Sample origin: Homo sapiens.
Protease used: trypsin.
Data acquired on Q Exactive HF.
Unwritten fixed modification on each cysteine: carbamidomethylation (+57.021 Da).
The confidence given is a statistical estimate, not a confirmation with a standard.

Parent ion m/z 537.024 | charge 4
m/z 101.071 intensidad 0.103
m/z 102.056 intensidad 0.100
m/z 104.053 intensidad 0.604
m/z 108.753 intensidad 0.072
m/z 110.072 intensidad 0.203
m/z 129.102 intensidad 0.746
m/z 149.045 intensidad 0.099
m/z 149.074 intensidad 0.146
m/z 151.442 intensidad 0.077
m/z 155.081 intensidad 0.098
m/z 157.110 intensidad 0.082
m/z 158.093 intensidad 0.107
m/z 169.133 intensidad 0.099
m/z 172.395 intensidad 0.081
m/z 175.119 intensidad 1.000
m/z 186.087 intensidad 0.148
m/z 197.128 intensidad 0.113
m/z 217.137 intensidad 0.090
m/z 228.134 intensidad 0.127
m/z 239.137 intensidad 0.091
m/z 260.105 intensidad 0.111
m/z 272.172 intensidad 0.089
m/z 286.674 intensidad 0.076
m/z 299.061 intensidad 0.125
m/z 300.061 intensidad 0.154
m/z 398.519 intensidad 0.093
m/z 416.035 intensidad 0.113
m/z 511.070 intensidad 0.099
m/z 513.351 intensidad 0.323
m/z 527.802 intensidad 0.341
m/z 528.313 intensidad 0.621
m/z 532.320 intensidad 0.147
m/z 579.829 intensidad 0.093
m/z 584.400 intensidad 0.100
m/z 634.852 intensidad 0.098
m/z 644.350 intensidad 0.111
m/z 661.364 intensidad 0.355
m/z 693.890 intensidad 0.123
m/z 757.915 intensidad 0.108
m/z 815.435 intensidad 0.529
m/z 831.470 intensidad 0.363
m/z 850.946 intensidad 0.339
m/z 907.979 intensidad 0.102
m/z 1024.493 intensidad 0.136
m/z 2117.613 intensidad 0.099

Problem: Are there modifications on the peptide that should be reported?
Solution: No reportable modification.

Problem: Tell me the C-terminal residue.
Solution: Arginine, written R.

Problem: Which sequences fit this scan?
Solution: {"MQANADQVERDILETQKR": 0.99}

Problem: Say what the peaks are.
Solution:
175.119  y1
532.320  y4
661.364  y5
579.829  y9 2+
644.350  y10 2+
693.890  y11 2+
757.915  y12 2+
815.435  y13 2+
850.946  y14 2+
907.979  y15 2+
260.105  b2
157.110  y1-H2O
158.093  y1-NH3
186.087  int. AN
228.134  int. QV
101.071  imm Q
102.056  imm E
104.053  imm M

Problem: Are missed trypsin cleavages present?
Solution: Missed cleavages: 2; C-terminal to R10 and K17.

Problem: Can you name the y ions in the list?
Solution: y1, y4, y5, y9, y10, y11, y12, y13, y14 and y15.

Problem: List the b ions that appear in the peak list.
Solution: b2.

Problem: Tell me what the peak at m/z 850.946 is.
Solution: You are looking at y14 2+ at m/z 850.946, which corresponds to the last 14 residues (ADQVERDILETQKR), charge 2+.